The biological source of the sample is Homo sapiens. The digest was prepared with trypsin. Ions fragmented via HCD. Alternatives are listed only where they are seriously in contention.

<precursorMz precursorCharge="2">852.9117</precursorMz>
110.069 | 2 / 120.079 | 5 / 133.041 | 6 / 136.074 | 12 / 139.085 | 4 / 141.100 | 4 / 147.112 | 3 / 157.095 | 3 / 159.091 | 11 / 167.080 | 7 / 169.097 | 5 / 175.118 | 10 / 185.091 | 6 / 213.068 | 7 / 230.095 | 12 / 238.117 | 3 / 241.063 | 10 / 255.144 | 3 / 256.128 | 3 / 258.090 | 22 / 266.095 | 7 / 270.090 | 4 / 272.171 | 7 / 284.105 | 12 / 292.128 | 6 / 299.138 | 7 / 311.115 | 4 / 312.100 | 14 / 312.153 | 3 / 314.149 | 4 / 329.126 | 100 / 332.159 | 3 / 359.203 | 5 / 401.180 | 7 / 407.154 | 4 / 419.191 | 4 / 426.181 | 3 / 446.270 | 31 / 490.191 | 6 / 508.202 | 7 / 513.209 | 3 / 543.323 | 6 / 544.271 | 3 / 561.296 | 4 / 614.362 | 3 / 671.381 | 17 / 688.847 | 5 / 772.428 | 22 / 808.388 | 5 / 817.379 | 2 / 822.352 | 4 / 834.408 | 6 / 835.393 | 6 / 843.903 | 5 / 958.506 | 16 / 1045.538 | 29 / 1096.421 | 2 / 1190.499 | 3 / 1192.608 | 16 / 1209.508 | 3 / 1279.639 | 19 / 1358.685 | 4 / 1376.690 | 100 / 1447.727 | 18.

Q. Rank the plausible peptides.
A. C(+57.02)PAPSFSWTGAALSPR - 99%

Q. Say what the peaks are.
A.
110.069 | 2 [unassigned] / 120.079 | 5 [imm. F] / 133.041 | 6 [a1] / 136.074 | 12 [unassigned] / 139.085 | 4 [unassigned] / 141.100 | 4 [int. PA-CO] / 147.112 | 3 [unassigned] / 157.095 | 3 [int. PS-CO] / 159.091 | 11 [imm. W] / 167.080 | 7 [int. PS-H2O] / 169.097 | 5 [int. PA] / 175.118 | 10 [y1] / 185.091 | 6 [int. PS] / 213.068 | 7 [unassigned] / 230.095 | 12 [a2] / 238.117 | 3 [int. APS-H2O] / 241.063 | 10 [unassigned] / 255.144 | 3 [y2-NH3] / 256.128 | 3 [int. APS] / 258.090 | 22 [b2] / 266.095 | 7 [unassigned] / 270.090 | 4 [unassigned] / 272.171 | 7 [y2] / 284.105 | 12 [unassigned] / 292.128 | 6 [unassigned] / 299.138 | 7 [unassigned] / 311.115 | 4 [b3-H2O] / 312.100 | 14 [unassigned] / 312.153 | 3 [unassigned] / 314.149 | 4 [int. PSF-H2O] / 329.126 | 100 [b3] / 332.159 | 3 [int. PSF] / 359.203 | 5 [y3] / 401.180 | 7 [unassigned] / 407.154 | 4 [unassigned] / 419.191 | 4 [int. PSFS] / 426.181 | 3 [b4] / 446.270 | 31 [unassigned] / 490.191 | 6 [unassigned] / 508.202 | 7 [unassigned] / 513.209 | 3 [b5] / 543.323 | 6 [y5] / 544.271 | 3 [unassigned] / 561.296 | 4 [unassigned] / 614.362 | 3 [y6] / 671.381 | 17 [y7] / 688.847 | 5 [y13(2+)] / 772.428 | 22 [y8] / 808.388 | 5 [unassigned] / 817.379 | 2 [unassigned] / 822.352 | 4 [unassigned] / 834.408 | 6 [unassigned] / 835.393 | 6 [unassigned] / 843.903 | 5 [precursor-H2O(2+)] / 958.506 | 16 [y9] / 1045.538 | 29 [y10] / 1096.421 | 2 [unassigned] / 1190.499 | 3 [unassigned] / 1192.608 | 16 [y11] / 1209.508 | 3 [unassigned] / 1279.639 | 19 [y12] / 1358.685 | 4 [y13-H2O] / 1376.690 | 100 [y13] / 1447.727 | 18 [y14].

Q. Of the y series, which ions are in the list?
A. y1, y2, y3, y5, y6, y7, y8, y9, y10, y11, y12, y13 and y14.